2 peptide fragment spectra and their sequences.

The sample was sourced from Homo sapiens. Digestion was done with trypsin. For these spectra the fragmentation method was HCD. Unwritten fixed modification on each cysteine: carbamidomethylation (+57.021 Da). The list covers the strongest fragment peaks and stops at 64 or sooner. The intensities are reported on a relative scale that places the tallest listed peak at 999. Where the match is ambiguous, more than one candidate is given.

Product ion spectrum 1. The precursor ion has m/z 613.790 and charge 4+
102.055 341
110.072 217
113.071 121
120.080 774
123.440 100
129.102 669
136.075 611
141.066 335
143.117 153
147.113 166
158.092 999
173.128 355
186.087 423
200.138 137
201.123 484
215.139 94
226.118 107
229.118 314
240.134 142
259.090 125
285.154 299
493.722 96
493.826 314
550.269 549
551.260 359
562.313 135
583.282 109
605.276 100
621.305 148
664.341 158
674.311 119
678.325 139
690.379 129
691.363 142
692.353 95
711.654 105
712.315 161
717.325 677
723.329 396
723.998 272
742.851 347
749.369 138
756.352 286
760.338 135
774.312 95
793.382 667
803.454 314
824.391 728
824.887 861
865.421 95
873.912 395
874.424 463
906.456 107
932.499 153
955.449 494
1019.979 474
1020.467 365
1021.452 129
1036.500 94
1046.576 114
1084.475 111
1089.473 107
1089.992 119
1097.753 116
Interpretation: NAVEEYVYEMRDKLSGEYEK
ID confidence: firm, 99%
Runners-up: none
Ion assignments:
- 158.092: a2
- 824.887: y13 2+ 13C
- 824.391: y13 2+
- 129.102: y1-H2O
- 136.075: imm. Y
- 955.449: y15 2+
- 1019.979: y16 2+
- 186.087: b2
- 723.329: y17 3+
- 873.912: y14 2+
- 742.851: y12 2+
- 102.055: imm. E
- 285.154: b3
- 756.352: y18 3+
- 147.113: y1
- 712.315: y6
- 678.325: y11 2+
- 1084.475: y17 2+
- 865.421: y14-NH3 2+

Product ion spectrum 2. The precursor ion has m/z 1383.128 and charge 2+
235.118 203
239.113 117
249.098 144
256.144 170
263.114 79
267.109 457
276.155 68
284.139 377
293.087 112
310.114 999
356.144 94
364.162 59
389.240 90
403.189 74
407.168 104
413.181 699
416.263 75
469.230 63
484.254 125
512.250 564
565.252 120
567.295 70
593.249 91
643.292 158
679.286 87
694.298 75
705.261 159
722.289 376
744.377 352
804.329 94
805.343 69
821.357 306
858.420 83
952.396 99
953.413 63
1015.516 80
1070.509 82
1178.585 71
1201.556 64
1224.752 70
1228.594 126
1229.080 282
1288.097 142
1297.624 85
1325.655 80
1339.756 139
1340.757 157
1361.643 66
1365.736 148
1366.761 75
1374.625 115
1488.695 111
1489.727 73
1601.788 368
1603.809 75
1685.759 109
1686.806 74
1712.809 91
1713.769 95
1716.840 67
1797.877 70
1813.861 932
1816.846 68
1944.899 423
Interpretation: [+43.0058]-EHPWEVMPDLYFYRDPEEIEK
ID confidence: firm, 99%
Runners-up: none
Ion assignments:
- 310.114: b2
- 1813.861: y14
- 413.181: int. PWE
- 512.250: int. PWEV
- 1944.899: y15
- 284.139: int. PW
- 722.289: b5
- 1601.788: y12
- 744.377: y6
- 821.357: b6
- 235.118: int. HP
- 256.144: int. PW-CO
- 643.292: int. PWEVM
- 1288.097: y20-H2O 2+
- 1228.594: y19 2+
- 565.252: a4
- 1374.625: parent-NH3 2+
- 1488.695: y11
- 407.168: b3
- 952.396: b7
- 356.144: int. PEE
- 593.249: b4
- 389.240: y3
- 1015.516: y8
- 1325.655: y10
- 694.298: a5
- 1178.585: y9
- 276.155: y2
- 1716.840: y13
- 469.230: int. PEEI